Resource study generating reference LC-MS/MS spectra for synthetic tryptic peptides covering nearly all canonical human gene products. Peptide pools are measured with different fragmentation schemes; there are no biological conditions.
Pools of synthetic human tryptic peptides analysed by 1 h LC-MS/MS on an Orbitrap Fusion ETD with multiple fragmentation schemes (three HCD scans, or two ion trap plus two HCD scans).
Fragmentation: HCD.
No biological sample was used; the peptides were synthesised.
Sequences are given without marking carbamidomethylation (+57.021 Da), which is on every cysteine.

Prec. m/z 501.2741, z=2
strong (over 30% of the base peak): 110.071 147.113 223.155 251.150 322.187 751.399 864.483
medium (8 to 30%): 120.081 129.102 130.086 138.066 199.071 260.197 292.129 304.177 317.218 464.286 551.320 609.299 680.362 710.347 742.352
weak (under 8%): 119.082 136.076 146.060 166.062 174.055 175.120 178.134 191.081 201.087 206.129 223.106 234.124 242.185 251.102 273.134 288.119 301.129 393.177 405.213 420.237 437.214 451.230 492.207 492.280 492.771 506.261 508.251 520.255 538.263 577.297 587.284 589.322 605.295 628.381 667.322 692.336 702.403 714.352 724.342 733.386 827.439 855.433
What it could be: {"HLAESFGLK": "almost certain"}
Calculated mass: 1000.5342 Da; Mass error: -0.5 ppm; Intensity explained: 80%; Bond coverage: 8 of 8
What each peak is:
imm H: 110.071
imm F: 120.081
y1-H2O: 129.102
y1-NH3: 130.086
y1: 147.113
internal-AE: 201.087
a2: 223.155
y2-H2O: 242.185
b2: 251.150
y2: 260.197
internal-AES: 288.119
internal-SFG: 292.129
b3-H2O: 304.177
y3: 317.218
b3: 322.187
internal-SFGL: 405.213
b4: 451.230
y4: 464.286
b5-H2O: 520.255
b5: 538.263
y5: 551.320
b6-H2O: 667.322
y6: 680.362
b7-H2O: 724.342
y7-H2O: 733.386
b7: 742.352
y7: 751.399
a8: 827.439
b8: 855.433
y8: 864.483